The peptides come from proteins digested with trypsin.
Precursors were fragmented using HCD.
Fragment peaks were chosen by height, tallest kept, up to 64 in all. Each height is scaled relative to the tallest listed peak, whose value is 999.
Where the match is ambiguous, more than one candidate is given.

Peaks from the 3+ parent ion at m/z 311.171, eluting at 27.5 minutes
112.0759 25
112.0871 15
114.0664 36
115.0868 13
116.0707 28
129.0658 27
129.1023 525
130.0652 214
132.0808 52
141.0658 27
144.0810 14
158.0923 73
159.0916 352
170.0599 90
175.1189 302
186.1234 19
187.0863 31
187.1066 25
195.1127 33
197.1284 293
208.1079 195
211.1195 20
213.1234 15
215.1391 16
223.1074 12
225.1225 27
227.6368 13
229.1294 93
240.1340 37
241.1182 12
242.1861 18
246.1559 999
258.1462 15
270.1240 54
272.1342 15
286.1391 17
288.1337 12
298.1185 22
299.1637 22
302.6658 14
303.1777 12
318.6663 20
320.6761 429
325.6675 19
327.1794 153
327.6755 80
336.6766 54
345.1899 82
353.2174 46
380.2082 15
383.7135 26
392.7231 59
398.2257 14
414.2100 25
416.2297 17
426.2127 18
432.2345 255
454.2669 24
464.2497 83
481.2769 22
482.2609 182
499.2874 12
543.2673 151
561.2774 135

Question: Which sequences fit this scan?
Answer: ELKEWAR
Confidence: 0.99

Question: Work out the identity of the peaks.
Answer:
175.1189	y1
246.1559	y2
432.2345	y3
561.2774	y4
345.1899	y5^2
158.0923	y1-17
229.1294	y2-17
208.1079	y3-17^2
543.2673	y4-18
272.1342	y4-18^2
336.6766	y5-17^2
392.7231	y6-18^2
225.1225	b2-18
353.2174	b3-18
482.2609	b4-18
215.1391	a2
240.1340	internal-KE-18
242.1861	internal-LK
258.1462	internal-KE
112.0871	imm R-17
159.0916	imm W

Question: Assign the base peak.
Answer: The peak at m/z 246.1559 is the ion y2, which here means the last 2 residues (AR), charge 1+.

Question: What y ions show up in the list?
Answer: y1, y2, y3, y4 and y5.

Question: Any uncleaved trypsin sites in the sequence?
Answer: The chain stayed uncut after K3, which makes 1.

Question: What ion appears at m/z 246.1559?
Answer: m/z 246.1559 corresponds to y2, i.e. the last 2 residues (AR), charge 1+.